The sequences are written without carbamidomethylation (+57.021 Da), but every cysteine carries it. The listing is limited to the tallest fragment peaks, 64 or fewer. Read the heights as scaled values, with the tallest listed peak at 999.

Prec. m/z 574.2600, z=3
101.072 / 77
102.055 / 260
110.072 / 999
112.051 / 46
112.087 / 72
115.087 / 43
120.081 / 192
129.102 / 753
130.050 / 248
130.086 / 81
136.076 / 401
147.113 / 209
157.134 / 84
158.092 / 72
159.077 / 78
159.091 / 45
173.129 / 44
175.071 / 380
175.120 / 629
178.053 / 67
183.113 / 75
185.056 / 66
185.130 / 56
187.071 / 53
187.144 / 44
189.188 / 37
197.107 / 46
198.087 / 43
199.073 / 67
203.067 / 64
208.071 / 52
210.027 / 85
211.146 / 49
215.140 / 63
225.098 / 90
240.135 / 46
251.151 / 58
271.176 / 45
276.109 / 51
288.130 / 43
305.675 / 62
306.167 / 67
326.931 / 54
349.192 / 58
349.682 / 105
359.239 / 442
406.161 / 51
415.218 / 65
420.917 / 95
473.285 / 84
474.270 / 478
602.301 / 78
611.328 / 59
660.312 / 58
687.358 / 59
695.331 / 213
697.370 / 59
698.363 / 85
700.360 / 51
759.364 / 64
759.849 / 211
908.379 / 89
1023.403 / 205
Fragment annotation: 102.055 -> imm. E | 110.072 -> imm. H | 112.087 -> imm. R-NH3 | 120.081 -> imm. F | 157.134 -> int(AL-CO) | 158.092 -> y1-NH3 | 159.077 -> int(AD-CO) | 175.071 -> a2 | 175.120 -> y1 | 185.056 -> b2-H2O | 185.130 -> int(AL) | 187.071 -> int(AD) | 203.067 -> b2 | 225.098 -> int(SH) | 271.176 -> y2-NH3 | 306.167 -> y5^2+ | 349.682 -> y6^2+ | 359.239 -> y3 | 474.270 -> y4 | 602.301 -> y10^2+ | 611.328 -> y5 | 695.331 -> y12^2+ | 698.363 -> y6 | 759.849 -> y13^2+ | 908.379 -> b8 | 1023.403 -> b9
Leading candidate: DSEADRFSDSHN[Deamidated]ALR
Match probability: 90%
Elemental formula: C69H105N23O29 | Calculated monoisotopic mass: 1719.7449 Da | Cleavages seen: 9 of 14 | Species: Homo sapiens | Measured neutral mass: 1719.758 Da

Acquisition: Sample organism: Homo sapiens. Conditions of this sample: material: ejaculated spermatozoa. The peptides come from proteins digested with trypsin. Acquired with HCD fragmentation.